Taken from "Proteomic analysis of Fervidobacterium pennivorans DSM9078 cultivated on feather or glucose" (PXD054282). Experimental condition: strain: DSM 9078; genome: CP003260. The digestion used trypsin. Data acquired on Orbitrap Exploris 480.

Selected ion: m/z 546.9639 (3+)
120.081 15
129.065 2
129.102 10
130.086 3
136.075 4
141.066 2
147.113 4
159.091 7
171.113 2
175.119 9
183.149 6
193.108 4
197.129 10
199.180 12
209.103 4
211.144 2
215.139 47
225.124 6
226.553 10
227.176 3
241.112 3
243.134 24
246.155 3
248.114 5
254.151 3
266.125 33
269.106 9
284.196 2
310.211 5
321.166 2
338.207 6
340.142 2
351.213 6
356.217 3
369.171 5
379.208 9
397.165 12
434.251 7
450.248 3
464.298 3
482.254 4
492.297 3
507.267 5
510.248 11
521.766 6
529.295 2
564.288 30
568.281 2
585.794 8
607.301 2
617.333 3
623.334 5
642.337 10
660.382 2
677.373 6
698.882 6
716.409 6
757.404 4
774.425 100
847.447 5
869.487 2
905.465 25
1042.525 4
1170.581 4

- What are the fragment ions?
  y8 (774.425), a2 (215.139), int. GAH (266.125), y6 (564.288), y9 (905.465), b2 (243.134), Imm-F (120.081), int. LI-CO (199.180), int. GAHM (397.165), y13²⁺ (642.337), y1 (175.119), int. IGAH (379.208), int. HM (269.106), y12²⁺ (585.794), y10²⁺ (521.766), b2-H2O (225.124), y7 (677.373), y14²⁺ (698.882), int. PI-CO (183.149), b7-H2O (716.409), b3-H2O (338.207), b8-H2O (847.447), y5 (507.267), int. AH (209.103), y8-NH3 (757.404), y10 (1042.525), y12 (1170.581), int. LI (227.176), y2 (246.155), y4 (450.248), b3 (356.217), int. HM-CO (241.112), int. AHM (340.142), int. IG (171.113), int. GA (129.065), int. PI (211.144), b10-H2O²⁺ (529.295), int. IIG (284.196)

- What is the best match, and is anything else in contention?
  ELIIGAHMPIGGGFAR
Confidence: 99%

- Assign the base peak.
  m/z 774.425 is y8: the last 8 residues (PIGGGFAR), charge 1+.

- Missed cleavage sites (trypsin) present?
  There are none.

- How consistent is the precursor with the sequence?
  Theoretical m/z 546.9643; mass error -0.8 ppm.